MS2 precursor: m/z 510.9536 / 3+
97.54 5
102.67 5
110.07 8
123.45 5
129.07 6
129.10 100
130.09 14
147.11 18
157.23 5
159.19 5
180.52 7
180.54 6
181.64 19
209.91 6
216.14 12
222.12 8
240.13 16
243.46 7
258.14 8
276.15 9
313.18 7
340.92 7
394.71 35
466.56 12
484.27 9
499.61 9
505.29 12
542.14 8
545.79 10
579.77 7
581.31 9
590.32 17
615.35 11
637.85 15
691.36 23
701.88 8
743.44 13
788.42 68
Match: KQIASSKPTGSEGLK, probability 99%
PTMs: none; Calculated monoisotopic mass: 1529.8413 Da; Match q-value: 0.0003; Precursor neutral mass: 1529.839 Da; Residues the ladder does not order: G10-L14
Ions assigned: 129.10 (y1-H2O), 788.42 (y8), 394.71 (y8^2), 691.36 (y7), 147.11 (y1), 590.32 (y6), 240.13 (b2-NH3), 637.85 (y13^2), 130.09 (y1-NH3), 743.44 (b7), 216.14 (SK internal), 505.29 (parent-NH3^3), 615.35 (b6), 545.79 (y11^2), 581.31 (y12^2), 701.88 (y14^2), 258.14 (y5-H2O^2)

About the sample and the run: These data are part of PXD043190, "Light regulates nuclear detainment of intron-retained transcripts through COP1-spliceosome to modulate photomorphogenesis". Source species: Arabidopsis thaliana. Conditions of this sample: genotype: DCS2 overexpression (YFP tag); treatment: immunoprecipitation bait DCS2 (YFP tag). Proteins were digested with trypsin. Instrument: Orbitrap Fusion; fragmentation: HCD.